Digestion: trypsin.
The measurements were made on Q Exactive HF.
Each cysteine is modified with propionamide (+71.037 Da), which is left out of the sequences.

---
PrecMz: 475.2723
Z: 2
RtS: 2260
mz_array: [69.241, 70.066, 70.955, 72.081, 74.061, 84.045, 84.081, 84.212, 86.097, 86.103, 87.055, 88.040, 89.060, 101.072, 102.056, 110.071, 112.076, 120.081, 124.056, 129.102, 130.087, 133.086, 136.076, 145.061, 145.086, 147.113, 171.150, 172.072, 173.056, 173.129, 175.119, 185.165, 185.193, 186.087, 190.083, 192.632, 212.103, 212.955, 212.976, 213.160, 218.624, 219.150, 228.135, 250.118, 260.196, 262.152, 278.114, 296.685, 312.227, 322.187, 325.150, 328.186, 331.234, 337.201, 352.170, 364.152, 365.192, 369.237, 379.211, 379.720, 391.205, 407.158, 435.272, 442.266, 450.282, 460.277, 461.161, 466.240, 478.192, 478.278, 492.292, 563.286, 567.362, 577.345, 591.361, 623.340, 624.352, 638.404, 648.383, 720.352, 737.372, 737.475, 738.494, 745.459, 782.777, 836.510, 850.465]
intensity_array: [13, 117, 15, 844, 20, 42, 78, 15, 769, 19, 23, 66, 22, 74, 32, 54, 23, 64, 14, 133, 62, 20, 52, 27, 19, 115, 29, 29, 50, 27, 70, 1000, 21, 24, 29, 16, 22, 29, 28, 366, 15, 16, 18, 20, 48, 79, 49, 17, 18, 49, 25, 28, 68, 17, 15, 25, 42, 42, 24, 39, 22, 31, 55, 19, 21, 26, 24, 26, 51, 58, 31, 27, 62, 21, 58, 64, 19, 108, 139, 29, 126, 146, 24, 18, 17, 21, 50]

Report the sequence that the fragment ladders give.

The uncharged mass of the precursor at m/z 475.2723 (2+) is 948.530 Da.

From the C-terminus, the y series, with water plus one proton (19.018) as its origin:
y1 147.113: +128.095 = K
y2 260.196: +113.083 = L/I
y3 331.234: +71.038 = A
y4 460.277: +129.043 = E
y5 623.340: +163.063 = Y
y7 850.465: +227.125 = a gap, perhaps A + R, or L/I + N, or Q + V
Between the last y ion and the whole peptide (MH+): 99.07 = V

Combined: V<gap 227.125>YEALK. These steps give only the mass of each gap. Leu and Ile weigh the same, so both are written L.

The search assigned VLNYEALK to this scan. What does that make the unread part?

- LN: calculated 227.127, observed 227.125
Total: 948.528 Da calculated, 948.530 Da from the precursor.

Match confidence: secure
Fragment ions:
* 147.113 = y1
* 260.196 = y2
* 331.234 = y3
* 460.277 = y4
* 623.340 = y5
* 850.465 = y7
* 213.160 = b2
* 129.102 = y1-H2O
* 130.087 = y1-NH3
* 442.266 = y4-H2O
* 720.352 = y6-NH3
* 185.165 = a2
* 228.135 = int LN
* 250.118 = int NY-CO
* 278.114 = int NY
* 364.152 = int YEA
* 407.158 = int NYE
* 478.192 = int NYEA
* 72.081 = imm. V
* 84.045 = imm. E-H2O
* 84.081 = imm. K-NH3
* 86.097 = imm. L/I
* 87.055 = imm. N
* 102.056 = imm. E
* 136.076 = imm. Y